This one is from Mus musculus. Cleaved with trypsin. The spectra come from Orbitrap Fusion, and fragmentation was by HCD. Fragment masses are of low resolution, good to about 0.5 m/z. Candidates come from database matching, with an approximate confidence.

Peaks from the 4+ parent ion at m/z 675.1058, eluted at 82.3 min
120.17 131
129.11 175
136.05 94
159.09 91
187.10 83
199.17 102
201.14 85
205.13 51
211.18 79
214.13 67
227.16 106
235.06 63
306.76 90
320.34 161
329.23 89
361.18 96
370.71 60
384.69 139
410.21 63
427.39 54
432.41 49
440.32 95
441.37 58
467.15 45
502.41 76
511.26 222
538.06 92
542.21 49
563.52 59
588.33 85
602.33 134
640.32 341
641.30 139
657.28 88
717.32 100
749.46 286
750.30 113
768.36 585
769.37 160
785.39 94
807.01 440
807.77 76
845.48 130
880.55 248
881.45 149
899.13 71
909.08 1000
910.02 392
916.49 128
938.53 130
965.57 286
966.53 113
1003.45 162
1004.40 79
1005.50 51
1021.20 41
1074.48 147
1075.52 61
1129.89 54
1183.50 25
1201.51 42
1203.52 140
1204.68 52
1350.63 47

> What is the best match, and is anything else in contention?
1. GRLLAEQLGFDFFEASAKENISVR (high, 99%)

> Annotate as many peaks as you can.
214.13 = b2; 361.18 = y3; 384.69 = b7^2; 440.32 = b4; 502.41 = y9^2; 511.26 = b5; 588.33 = y5; 602.33 = y11^2; 640.32 = b6; 641.30 = b6 M+1; 717.32 = y6; 749.46 = y13^2; 768.36 = b7; 769.37 = b7 M+1; 807.01 = y14^2; 845.48 = y7; 880.55 = y15^2; 909.08 = y16^2; 916.49 = y8; 938.53 = b9; 965.57 = y17^2; 1003.45 = y9; 1004.40 = y9 M+1; 1074.48 = y10; 1075.52 = y10 M+1; 1183.50 = b11-NH3; 1203.52 = y11; 1204.68 = y11 M+1; 1350.63 = y12

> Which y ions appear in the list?
y3, y5, y6, y7, y8, y9, y10, y11, y12, y13, y14, y15, y16 and y17.

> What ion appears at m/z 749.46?
The peak at m/z 749.46 is the ion y13^2, which here means the last 13 residues (FFEASAKENISVR), charge 2+.

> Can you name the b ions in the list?
b2, b4, b5, b6, b7 and b9.